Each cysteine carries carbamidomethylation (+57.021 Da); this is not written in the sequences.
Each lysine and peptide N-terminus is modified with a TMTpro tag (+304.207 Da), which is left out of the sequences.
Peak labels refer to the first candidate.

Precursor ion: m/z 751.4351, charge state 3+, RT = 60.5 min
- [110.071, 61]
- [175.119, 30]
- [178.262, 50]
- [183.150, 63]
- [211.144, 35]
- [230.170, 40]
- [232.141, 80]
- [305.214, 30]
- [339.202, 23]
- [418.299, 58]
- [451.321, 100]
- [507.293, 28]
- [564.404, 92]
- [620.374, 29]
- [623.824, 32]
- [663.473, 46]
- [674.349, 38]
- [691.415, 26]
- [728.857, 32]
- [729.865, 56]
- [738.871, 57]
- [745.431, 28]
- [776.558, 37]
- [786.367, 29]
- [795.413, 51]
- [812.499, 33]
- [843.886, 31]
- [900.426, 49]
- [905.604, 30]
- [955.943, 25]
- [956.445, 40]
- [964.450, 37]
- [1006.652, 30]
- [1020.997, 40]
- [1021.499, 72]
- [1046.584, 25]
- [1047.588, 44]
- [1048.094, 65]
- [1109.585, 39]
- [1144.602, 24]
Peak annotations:
ion	m/z
y_1 +K	451.321
y_2 +I	564.404
y_3 +V	663.473
y_4 +L	776.558
y_5 +E	905.604
y_6 +T	1006.652
b_2 +AM	507.293
b_3 +I	620.374
b_4 +A	691.415
b_8	1109.585
b_9++ +H	623.824
b_10++ +T	674.349
b_11++ +E	738.871
b_12++ +L	795.413
b_11-H2O++	729.865
parent-H2O+++	745.431
immonium H	110.071
whole tag	305.214
Putative IDs: {"AMIATSETHTELVIK": "99%"}
Calculated monoisotopic mass: 2251.2743 Da | Bond coverage: 10 of 14 | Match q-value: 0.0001 | Observed mass: 2251.283 Da

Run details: Sample: Mus musculus. Recorded for this sample: material: heart. The protease used was trypsin. Precursors were fragmented using HCD; instrument: Orbitrap Fusion Lumos.